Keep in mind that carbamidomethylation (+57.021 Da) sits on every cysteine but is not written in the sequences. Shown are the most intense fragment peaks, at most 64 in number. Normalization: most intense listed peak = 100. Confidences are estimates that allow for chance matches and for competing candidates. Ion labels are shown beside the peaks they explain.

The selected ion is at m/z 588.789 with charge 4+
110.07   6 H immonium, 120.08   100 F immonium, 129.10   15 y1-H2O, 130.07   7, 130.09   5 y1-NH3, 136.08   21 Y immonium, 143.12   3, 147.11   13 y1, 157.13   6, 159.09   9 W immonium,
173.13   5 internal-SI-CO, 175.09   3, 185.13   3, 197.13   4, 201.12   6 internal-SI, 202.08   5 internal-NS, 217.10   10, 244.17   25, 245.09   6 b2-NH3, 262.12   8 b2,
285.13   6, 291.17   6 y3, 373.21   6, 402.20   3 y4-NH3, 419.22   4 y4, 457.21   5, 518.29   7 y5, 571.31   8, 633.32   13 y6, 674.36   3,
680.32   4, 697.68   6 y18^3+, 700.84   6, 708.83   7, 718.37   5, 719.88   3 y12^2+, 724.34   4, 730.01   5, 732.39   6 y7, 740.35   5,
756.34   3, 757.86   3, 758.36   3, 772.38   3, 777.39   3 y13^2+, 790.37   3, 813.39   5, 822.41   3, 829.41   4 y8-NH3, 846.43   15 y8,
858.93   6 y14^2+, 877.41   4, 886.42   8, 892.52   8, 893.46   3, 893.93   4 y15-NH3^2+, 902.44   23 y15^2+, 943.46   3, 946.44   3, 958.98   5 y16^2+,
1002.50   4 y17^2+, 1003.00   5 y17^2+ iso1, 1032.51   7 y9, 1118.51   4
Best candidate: FNSSISYDRHLWNVDVQGSK (high)
Modifications: none | Formula: C104H154N30O33 | Precursor neutral mass: 2351.127 Da | Order not fixed by the main ion series: F1-N2, R9-L11, G18-S19

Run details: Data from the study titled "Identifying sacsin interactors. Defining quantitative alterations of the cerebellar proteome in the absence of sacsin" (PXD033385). The study's record names Homo sapiens and Mus musculus. Sample details: strain: C57BL/6; material: cerebellum; genotype: wild type; extract: whole tissue lysate (8 M urea); method: Orbitrap Exploris 480. The digest was prepared with trypsin. Peptides were fragmented with HCD.